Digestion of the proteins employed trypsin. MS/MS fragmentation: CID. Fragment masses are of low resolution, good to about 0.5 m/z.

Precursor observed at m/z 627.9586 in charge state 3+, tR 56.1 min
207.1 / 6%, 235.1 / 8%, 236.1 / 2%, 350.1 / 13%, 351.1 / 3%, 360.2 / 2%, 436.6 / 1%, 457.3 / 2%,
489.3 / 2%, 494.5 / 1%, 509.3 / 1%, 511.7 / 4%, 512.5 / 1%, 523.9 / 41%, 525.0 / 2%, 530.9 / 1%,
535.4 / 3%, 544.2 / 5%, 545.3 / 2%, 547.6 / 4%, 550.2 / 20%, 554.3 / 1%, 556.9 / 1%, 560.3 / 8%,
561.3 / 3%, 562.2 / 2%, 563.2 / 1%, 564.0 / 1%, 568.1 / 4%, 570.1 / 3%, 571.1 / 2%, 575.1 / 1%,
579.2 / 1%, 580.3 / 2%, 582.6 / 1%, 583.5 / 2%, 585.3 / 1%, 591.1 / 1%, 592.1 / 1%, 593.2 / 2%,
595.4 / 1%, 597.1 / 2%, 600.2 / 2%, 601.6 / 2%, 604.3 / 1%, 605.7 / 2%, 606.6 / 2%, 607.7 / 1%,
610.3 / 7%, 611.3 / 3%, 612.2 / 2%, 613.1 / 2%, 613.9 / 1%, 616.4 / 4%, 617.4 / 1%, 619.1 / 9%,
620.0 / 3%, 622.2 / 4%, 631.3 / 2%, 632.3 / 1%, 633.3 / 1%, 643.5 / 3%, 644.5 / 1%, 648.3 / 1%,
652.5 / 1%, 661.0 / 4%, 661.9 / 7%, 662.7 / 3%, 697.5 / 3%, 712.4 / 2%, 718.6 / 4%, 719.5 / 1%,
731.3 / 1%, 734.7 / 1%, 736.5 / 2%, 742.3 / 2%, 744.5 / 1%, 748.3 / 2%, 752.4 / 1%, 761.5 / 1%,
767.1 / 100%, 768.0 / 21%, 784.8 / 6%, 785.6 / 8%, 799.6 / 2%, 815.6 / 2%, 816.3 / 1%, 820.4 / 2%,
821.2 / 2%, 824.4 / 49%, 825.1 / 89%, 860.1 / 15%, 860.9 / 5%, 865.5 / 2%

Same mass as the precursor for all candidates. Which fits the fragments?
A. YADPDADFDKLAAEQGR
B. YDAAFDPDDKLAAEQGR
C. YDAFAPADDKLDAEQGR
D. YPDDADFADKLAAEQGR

The answer is A. In terms of matched b and y ions, the counts are 22 for A, 17 for B, 13 for C and 15 for D.

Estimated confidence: very strong, 99%
Fragment annotation: 207.1 = a2, 235.1 = b2, 350.1 = b3, 351.1 = b3 isotope, 489.3 = y4, 550.2 = y15³⁺, 560.3 = y5, 561.3 = y5 isotope, 661.0 = y12²⁺, 661.9 = b12²⁺, 697.5 = b13²⁺, 748.3 = b7, 767.1 = y14²⁺, 824.4 = y15²⁺, 860.1 = y16²⁺